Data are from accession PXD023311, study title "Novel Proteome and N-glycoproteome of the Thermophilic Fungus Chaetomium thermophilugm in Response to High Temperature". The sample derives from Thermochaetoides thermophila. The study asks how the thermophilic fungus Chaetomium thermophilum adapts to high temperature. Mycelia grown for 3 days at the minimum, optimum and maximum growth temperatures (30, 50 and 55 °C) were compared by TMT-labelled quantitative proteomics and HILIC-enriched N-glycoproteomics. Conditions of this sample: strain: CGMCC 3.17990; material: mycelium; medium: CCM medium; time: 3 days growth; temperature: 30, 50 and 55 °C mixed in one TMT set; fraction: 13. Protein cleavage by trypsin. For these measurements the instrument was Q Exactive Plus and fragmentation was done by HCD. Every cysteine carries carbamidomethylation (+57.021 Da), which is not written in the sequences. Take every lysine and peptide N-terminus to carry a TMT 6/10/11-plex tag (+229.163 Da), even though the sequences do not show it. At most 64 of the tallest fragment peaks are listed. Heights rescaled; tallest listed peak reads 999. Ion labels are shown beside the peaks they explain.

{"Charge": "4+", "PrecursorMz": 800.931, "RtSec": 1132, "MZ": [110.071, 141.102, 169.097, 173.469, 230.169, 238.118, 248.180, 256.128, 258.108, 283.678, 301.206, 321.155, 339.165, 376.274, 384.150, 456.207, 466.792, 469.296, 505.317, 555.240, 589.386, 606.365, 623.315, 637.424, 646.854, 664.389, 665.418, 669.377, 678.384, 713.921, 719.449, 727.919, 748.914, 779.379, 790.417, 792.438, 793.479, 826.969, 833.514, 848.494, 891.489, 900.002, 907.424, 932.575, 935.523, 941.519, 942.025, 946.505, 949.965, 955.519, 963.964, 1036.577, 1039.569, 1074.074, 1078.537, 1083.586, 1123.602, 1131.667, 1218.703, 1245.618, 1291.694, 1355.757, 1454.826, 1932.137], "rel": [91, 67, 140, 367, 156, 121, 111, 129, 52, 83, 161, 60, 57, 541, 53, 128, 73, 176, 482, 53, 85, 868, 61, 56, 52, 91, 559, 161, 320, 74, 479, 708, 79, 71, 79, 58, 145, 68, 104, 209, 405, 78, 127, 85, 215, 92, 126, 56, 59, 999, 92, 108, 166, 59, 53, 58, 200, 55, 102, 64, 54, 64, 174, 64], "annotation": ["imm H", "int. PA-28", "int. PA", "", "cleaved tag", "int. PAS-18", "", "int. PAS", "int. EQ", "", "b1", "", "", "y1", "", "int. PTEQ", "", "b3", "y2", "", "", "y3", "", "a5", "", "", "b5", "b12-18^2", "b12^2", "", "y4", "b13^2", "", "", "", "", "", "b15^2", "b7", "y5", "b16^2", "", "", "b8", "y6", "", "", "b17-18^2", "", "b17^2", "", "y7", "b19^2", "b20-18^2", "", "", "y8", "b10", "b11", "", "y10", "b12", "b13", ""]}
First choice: APAPVPAVAQSHVPTEQPASTSELTEK
How sure: 0.99
Next best: none
Molecular formula: C135[13C]8H232N34[15N]2O46; Cleavages seen: 20 of 26; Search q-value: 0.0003; Organism: Chaetomium thermophilum; Neutral mass: 3199.695 Da